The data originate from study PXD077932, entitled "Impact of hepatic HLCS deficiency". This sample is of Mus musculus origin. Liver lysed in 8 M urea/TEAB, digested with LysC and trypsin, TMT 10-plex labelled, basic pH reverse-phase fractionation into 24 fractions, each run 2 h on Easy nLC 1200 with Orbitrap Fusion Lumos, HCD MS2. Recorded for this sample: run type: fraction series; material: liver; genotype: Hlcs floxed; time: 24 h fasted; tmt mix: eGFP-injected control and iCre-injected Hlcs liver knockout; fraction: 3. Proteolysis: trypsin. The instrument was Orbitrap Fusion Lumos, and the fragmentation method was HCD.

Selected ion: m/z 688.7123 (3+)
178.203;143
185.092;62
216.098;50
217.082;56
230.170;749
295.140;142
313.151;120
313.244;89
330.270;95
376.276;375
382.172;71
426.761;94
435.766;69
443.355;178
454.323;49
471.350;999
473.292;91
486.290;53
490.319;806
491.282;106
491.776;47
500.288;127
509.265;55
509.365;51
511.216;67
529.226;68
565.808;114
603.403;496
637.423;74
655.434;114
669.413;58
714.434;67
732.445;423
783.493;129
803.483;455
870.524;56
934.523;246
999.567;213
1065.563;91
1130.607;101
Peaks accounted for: 376.276: y1 +K(tmt) | 490.319: y2 +N | 603.403: y3 +I | 732.445: y4 +E | 803.483: y5 +A | 934.523: y6 +M | 1065.563: y7 +M | 471.350: b2 +(tmt)-KL | 655.434: b4 +PS | 783.493: b5 +Q | 870.524: b6 +S | 435.766: b6 2+ | 999.567: b7 +E | 500.288: b7 2+ | 1130.607: b8 +M | 565.808: b8 2+ | 473.292: y2-NH3 | 714.434: y4-H2O | 454.323: b2-NH3 | 637.423: b4-H2O | 426.761: b6-H2O 2+ | 491.282: b7-H2O 2+ | 491.776: b7-NH3 2+ | 330.270: a1 | 443.355: a2 | 185.092: internal PS | 216.098: internal SQ | 217.082: internal SE | 295.140: internal PSQ-H2O | 313.151: internal PSQ | 529.226: internal PSQSE | 230.170: whole tag
Possible identities:
#1 (tmt)-KLPSQSEMMAEINK(tmt) 0.55
#2 K(tmt)LPSQSEMMAEINK(tmt) 0.45
Taxon: Mus musculus | Measured neutral mass: 2063.115 Da